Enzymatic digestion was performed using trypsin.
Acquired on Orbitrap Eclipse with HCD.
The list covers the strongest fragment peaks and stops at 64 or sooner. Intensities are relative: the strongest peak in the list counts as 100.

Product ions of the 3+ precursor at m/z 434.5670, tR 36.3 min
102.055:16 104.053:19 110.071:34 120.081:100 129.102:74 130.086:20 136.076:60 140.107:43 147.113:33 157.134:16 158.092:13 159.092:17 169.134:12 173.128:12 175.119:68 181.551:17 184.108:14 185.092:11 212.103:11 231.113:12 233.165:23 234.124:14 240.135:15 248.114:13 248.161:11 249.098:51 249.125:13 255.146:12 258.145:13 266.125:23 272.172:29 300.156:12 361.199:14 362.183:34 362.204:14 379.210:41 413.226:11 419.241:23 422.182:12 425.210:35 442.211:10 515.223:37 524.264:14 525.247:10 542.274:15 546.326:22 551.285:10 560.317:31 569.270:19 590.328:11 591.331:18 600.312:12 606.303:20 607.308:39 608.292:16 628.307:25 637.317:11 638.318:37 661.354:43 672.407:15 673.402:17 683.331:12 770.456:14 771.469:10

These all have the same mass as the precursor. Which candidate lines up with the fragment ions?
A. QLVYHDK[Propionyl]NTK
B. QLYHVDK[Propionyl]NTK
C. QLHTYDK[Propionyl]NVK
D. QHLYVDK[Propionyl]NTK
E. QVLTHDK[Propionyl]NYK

It is D, QHLYVDK[Propionyl]NTK.

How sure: highly likely
Interpreted peaks:
129.102 → y1-H2O
136.076 → immonium Y
249.098 → b2-NH3
661.354 → y5
379.210 → b3
362.183 → b3-NH3
110.071 → immonium H
147.113 → y1
266.125 → b2
546.326 → y4
130.086 → y1-NH3
542.274 → b4
362.204 → y3
361.199 → b3-H2O
524.264 → b4-H2O
248.114 → b2-H2O
248.161 → y2
525.247 → b4-NH3